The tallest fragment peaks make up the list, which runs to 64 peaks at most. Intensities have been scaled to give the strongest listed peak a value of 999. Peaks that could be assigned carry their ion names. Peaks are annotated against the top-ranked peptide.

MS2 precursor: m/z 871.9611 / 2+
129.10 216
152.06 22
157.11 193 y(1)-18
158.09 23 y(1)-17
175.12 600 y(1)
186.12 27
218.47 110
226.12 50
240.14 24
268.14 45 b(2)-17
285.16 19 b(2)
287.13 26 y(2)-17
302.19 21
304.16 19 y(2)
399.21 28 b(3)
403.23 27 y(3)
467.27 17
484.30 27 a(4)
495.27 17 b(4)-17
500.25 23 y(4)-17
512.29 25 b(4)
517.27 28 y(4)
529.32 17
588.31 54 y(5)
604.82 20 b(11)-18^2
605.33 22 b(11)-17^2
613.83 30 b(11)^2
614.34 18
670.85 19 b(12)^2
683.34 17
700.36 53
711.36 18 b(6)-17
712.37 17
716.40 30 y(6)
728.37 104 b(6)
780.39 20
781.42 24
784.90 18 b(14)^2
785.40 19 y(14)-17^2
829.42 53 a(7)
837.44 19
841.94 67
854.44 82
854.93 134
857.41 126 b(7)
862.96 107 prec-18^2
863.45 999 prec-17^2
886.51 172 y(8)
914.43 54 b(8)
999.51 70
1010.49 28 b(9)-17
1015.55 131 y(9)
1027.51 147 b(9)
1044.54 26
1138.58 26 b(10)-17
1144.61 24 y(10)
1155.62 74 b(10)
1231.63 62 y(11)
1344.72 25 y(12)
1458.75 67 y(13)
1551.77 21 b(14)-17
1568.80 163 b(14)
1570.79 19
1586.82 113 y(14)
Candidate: RQNLSEEGLKANVER (99%)
PTMs: none; Elemental formula: C71H123N25O26; Calculated monoisotopic mass: 1741.9071 Da; Mass error: +0.3 ppm; Backbone bonds with an ion: 14 of 14

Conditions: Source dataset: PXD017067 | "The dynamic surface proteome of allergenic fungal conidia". Recorded for this sample: organism: Alternaria alternata; material: resting conidia. Enzymatic digestion was performed using trypsin. The mass spectrometer was Q Exactive.